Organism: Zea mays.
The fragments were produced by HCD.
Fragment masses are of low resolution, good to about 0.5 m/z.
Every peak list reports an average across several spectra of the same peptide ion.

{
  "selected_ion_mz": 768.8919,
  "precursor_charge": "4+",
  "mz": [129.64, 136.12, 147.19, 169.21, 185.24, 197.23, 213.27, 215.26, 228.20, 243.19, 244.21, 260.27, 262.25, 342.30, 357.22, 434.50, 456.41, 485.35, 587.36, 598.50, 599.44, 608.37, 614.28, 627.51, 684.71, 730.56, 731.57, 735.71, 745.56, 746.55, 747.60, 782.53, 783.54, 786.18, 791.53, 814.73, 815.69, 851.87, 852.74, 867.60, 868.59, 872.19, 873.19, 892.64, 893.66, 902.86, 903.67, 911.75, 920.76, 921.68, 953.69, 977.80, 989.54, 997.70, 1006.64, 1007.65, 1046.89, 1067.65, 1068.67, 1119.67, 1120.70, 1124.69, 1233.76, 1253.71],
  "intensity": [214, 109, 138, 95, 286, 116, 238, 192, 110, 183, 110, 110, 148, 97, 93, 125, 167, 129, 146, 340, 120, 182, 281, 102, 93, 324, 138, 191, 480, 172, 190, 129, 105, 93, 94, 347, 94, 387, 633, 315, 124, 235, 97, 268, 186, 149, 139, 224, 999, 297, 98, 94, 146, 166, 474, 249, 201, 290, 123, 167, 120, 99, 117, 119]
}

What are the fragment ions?
147.19 is y1 +K, 260.27 is y2 +I, 456.41 is y4 +PV, 730.56 is y7 +GGC[+57.0215], 867.60 is y8 +H, 434.50 is y8^2, 1067.65 is y10 +SL, 1253.71 is y12 +SV, 627.51 is y12^2, 735.71 is y14^2 +TD, 786.18 is y15^2 +T, 814.73 is y16^2 +G, 872.19 is y17^2 +D, 920.76 is y18^2 +P, 977.80 is y19^2 +N, 485.35 is b5, 598.50 is b6 +L, 745.56 is b7 +F, 892.64 is b8 +F, 1006.64 is b9 +N, 1119.67 is b10 +L, 1233.76 is b11 +N, 852.74 is b16^2, 911.75 is y18-H2O^2, 169.21 is b2-NH3, 731.57 is y7 13C, 746.55 is b7 13C, 868.59 is y8 13C, 893.66 is b8 13C, 1007.65 is b9 13C, 1068.67 is y10 13C, 1120.70 is b10 13C

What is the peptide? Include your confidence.
KGDALLFFNLNPDGTTDSVSLHGGC[+57.0215]PVIK
Match probability: 0.99
Alternatives: none close

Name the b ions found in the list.
b5, b6, b7, b8, b9, b10, b11 and b16.

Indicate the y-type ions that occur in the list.
y1, y2, y4, y7, y8, y10, y12, y14, y15, y16, y17, y18 and y19.